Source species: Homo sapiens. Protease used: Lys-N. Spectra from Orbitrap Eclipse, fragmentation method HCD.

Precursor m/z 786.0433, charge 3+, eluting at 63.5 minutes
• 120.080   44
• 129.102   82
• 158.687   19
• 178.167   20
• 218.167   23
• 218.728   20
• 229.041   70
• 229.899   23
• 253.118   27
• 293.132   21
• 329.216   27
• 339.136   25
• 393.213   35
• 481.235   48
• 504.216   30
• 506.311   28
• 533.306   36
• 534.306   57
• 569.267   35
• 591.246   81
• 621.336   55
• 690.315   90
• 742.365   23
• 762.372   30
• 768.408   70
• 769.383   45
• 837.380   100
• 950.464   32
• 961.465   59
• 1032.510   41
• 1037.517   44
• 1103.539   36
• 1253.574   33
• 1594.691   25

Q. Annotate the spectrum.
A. 253.118: y2+; 504.216: y4+; 591.246: y5+; 690.315: y6+; 837.380: y7+; 950.464: y8+; 1253.574: y11+; 393.213: b3+; 762.372: b7+; 961.465: b10+; 481.235: b10++; 1032.510: b11+; 1103.539: b12+; 339.136: internal SNH; 120.080: imm. F

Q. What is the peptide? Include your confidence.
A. KYTPSGQAGAAASESLFVSNHAY
P(correct): 99%

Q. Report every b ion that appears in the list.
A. b3, b7, b10, b11 and b12.

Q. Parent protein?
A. Fructose-bisphosphate aldolase A (ALDOA, P04075), residues 342 to 364.

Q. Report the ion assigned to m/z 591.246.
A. That's y5+ at m/z 591.246, in other words the last 5 residues (SNHAY), charge 1+.

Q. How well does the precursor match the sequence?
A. The error is -2.1 ppm, given a calculated m/z of 786.0450.